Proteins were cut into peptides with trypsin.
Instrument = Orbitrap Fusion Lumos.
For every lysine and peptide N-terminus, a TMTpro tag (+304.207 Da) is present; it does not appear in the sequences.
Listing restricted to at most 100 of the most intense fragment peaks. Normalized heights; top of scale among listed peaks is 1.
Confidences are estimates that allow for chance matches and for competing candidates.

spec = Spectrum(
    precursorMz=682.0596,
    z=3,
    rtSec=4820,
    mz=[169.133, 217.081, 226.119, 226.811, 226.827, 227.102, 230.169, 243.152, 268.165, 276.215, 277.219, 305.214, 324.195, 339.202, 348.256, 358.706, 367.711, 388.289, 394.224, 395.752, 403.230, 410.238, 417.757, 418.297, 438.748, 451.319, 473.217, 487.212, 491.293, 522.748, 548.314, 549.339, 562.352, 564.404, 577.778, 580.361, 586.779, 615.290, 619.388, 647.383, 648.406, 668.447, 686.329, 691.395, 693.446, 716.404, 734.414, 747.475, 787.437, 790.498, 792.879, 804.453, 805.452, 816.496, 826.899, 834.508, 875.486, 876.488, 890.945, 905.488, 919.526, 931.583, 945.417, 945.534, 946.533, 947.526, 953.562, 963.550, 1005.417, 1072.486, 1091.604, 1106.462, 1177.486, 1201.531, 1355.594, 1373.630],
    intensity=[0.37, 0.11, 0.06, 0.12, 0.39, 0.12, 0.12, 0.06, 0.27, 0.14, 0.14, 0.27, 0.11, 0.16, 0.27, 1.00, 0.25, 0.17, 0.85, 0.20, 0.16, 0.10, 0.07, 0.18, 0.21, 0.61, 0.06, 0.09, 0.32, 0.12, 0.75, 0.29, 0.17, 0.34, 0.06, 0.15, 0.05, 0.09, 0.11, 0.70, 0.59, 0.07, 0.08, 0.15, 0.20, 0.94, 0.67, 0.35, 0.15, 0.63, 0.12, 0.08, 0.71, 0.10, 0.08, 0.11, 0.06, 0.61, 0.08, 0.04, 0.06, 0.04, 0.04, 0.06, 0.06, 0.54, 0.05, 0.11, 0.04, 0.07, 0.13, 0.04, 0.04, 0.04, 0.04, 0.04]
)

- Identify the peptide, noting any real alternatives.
  LMVVSEQYPQ(deam)LK
P(correct): 99%
Other possibilities: n/a

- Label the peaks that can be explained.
  305.214,cleaved tag
395.752,y4++
418.297,b1
451.319,y1
549.339,b2
564.404,y2
648.406,b3
693.446,y3
747.475,b4
790.498,y4
816.496,b5-H2O
834.508,b5
945.534,b6-H2O
946.533,b6-H2O 13C
953.562,y5
963.550,b6
1091.604,b7

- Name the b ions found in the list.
  b1, b2, b3, b4, b5, b6 and b7.

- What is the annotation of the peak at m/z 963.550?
  The ion at m/z 963.550 is b6, corresponding to the first 6 residues (LMVVSE), charge 1+.

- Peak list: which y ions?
  y1, y2, y3, y4 and y5.

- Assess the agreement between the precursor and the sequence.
  The theoretical m/z is 682.0597, which gives an error of -0.1 ppm.